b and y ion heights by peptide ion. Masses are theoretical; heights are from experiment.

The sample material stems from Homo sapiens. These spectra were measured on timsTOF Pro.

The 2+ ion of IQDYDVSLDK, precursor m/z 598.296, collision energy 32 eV
357.177;47.8 <b(3)>|375.224;60.4 <y(3)>|462.256;100.0 <y(4)>|561.324;29.1 <y(5)>|676.351;45.0 <y(6)>|821.368;44.5 <b(7)>|839.415;21.4 <y(7)>|954.441;39.6 <y(8)>
1082.500;32.4 <y(9)>

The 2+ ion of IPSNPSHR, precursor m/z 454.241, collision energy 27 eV
496.263;100.0 <y(4)>|610.306;88.5 <y(5)>|697.338;83.2 <y(6)>|733.363;87.6 <b(7)>|794.390;77.0 <y(7)>

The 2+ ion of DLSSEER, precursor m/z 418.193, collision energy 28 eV
229.118;39.5 <b(2)>|304.162;45.6 <y(2)>|433.204;45.6 <y(3)>|520.236;100.0 <y(4)>|532.225;39.5 <b(5)>

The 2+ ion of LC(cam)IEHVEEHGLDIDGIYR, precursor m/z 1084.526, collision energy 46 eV
338.182;44.4 <y(2)>|508.288;100.0 <y(4)>|653.308;46.4 <b(5)>|752.376;77.8 <b(6)>|1010.461;39.9 <b(8)>|1021.531;31.4 <y(9)>|1158.590;44.4 <y(10)>|1432.653;30.1 <b(12)>

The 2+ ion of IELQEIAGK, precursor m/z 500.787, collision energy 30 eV
204.134;9.2 <y(2)>|275.171;8.4 <y(3)>|388.255;85.5 <y(4)>|484.277;66.4 <b(4)>|517.298;64.9 <y(5)>|645.357;35.9 <y(6)>|758.441;100.0 <y(7)>|854.462;47.3 <b(8)>
887.483;65.6 <y(8)>

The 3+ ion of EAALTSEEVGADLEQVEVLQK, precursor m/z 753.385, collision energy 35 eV
388.255;98.7 <y(3)>|486.256;69.2 <b(5)>|487.324;17.9 <y(4)>|616.366;43.6 <y(5)>|702.330;78.2 <b(7)>|715.435;100.0 <y(6)>|831.373;98.7 <b(8)>|843.493;88.4 <y(7)>
886.949;93.6 <y(16)²⁺>|930.441;60.2 <b(9)>|972.536;74.3 <y(8)>|1173.527;89.7 <b(12)>|1200.647;79.5 <y(10)>|1271.684;62.8 <y(11)>|1328.706;68.0 <y(12)>|1415.654;51.3 <b(14)>
1543.712;35.9 <b(15)>

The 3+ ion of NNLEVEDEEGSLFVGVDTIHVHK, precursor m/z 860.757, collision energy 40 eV
471.220;78.8 <b(4)>|570.288;100.0 <b(5)>|699.331;55.3 <b(6)>|734.431;69.7 <y(6)>|814.358;50.8 <b(7)>|849.458;31.1 <y(7)>|941.471;52.3 <y(17)²⁺>|948.526;14.4 <y(8)>
1005.548;52.3 <y(9)>|1005.992;64.4 <y(18)²⁺>|1055.526;59.9 <y(19)²⁺>|1072.443;64.4 <b(9)>|1176.589;71.2 <y(21)²⁺>|1216.496;32.6 <b(11)>|1217.580;14.4 <b(22)²⁺>|1251.684;40.2 <y(11)>

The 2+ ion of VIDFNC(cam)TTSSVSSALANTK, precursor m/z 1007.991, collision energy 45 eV
328.187;36.2 <b(3)>|362.203;44.8 <y(3)>|433.241;71.8 <y(4)>|475.255;60.7 <b(4)>|546.325;85.3 <y(5)>|589.298;66.3 <b(5)>|617.362;49.1 <y(6)>|704.394;65.0 <y(7)>
749.329;31.3 <b(6)>|791.426;100.0 <y(8)>|890.494;62.0 <y(9)>|951.424;25.8 <b(8)>|977.526;65.6 <y(10)>|1038.456;41.7 <b(9)>|1064.558;93.3 <y(11)>|1125.488;6.8 <b(10)>
1165.606;25.1 <y(12)>|1266.654;25.1 <y(13)>|1311.589;5.5 <b(12)>|1426.684;8.0 <y(14)>

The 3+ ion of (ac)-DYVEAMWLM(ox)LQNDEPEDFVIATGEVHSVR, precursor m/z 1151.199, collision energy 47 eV
498.278;59.9 <y(4)>|534.793;100.0 <y(10)²⁺>|584.328;19.7 <y(11)²⁺>|657.862;18.9 <y(12)²⁺>|783.411;93.2 <y(7)>|828.423;62.9 <y(15)²⁺>|884.458;50.8 <y(8)>|955.496;62.9 <y(9)>
1007.479;60.6 <y(18)²⁺>|1068.580;37.9 <y(10)>|1167.648;6.8 <y(11)>|1655.839;57.6 <y(15)>

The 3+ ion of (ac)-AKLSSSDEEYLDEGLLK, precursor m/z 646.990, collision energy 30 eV
559.345;43.1 <y(5)>|674.372;100.0 <y(6)>|690.812;80.1 <b(12)²⁺>|787.456;82.2 <y(7)>|860.400;78.1 <b(8)>|913.457;54.1 <y(16)²⁺>|1152.505;30.1 <b(10)>|1380.617;16.4 <b(12)>

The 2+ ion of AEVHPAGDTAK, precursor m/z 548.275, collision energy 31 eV
300.155;70.6 <b(3)>|437.214;83.2 <b(4)>|491.246;48.7 <y(5)>|562.283;10.1 <y(6)>|659.336;100.0 <y(7)>|662.326;35.3 <b(7)>|777.353;50.4 <b(8)>|796.395;74.8 <y(8)>
878.400;48.7 <b(9)>|949.437;79.8 <b(10)>

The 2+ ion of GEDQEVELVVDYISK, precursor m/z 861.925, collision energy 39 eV
347.229;62.7 <y(3)>|430.157;46.9 <b(4)>|510.292;100.0 <y(4)>|559.199;41.2 <b(5)>|625.319;56.5 <y(5)>|658.268;39.0 <b(6)>|724.388;46.9 <y(6)>|787.310;23.2 <b(7)>
823.456;13.6 <y(7)>|900.395;53.1 <b(8)>|936.540;59.3 <y(8)>|999.463;50.3 <b(9)>|1065.583;20.9 <y(9)>|1098.531;31.6 <b(10)>|1164.651;38.4 <y(10)>|1293.694;27.1 <y(11)>
1489.706;39.0 <b(13)>

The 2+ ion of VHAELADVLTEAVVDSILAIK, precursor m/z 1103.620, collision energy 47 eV
437.214;44.4 <b(4)>|444.318;40.1 <y(4)>|550.298;92.6 <b(5)>|621.336;48.8 <b(6)>|644.434;100.0 <y(6)>|736.362;57.4 <b(7)>|835.431;59.3 <b(8)>|858.529;30.9 <y(8)>
948.515;14.2 <b(9)>|957.598;40.1 <y(9)>|1028.635;61.1 <y(10)>|1049.563;45.1 <b(10)>|1157.678;37.6 <y(11)>|1178.605;27.1 <b(11)>|1249.642;16.1 <b(12)>|1258.725;27.8 <y(12)>
1348.711;19.8 <b(13)>|1371.809;34.6 <y(13)>